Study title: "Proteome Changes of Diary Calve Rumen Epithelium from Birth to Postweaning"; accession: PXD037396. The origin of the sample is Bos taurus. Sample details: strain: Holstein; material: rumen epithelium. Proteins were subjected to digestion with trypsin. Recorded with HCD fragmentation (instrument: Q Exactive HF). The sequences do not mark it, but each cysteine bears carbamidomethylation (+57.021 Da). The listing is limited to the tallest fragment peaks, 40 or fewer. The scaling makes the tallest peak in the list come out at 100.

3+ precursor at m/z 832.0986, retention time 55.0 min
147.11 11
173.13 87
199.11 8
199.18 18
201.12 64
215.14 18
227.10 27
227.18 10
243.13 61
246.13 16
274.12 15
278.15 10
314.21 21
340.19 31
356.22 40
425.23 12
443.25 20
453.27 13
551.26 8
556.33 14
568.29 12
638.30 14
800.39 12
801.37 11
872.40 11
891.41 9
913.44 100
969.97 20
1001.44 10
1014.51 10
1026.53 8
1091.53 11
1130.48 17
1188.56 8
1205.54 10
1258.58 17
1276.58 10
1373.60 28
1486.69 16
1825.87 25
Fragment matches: 147.11 = y1+ | 173.13 = a2+ | 199.11 = int PE-CO | 199.18 = int LL-CO | 201.12 = b2+ | 215.14 = int LE-CO | 227.10 = int PE | 227.18 = int LL | 243.13 = int LE | 246.13 = int CL-CO | 274.12 = int CL | 278.15 = y2+ | 314.21 = b3+ | 340.19 = int IPE | 356.22 = int LLE | 443.25 = b4+ | 453.27 = int ELIP | 551.26 = y4+ | 556.33 = b5+ | 568.29 = int PELID | 638.30 = y5+ | 800.39 = y13++ | 801.37 = y6+ | 872.40 = y7+ | 913.44 = y15++ | 969.97 = y16++ | 1001.44 = y8+ | 1026.53 = y17++ | 1130.48 = y9+ | 1258.58 = y10+ | 1373.60 = y11+ | 1486.69 = y12+ | 1825.87 = y15+
Candidates, best first:
1. SLLELIPELIDKEEAYSCLMK (99%)
PTMs: only the fixed ones; Calculated monoisotopic mass: 2493.2747 Da; Share of listed intensity explained: 92%; Bonds covered: 17 of 20; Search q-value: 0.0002; Source protein: Leucine-rich PPR motif-containing protein, mitochondrial (LRPPRC, A0AAA9SR44); Protein positions: 1316-1336; Protein's organism: Bos taurus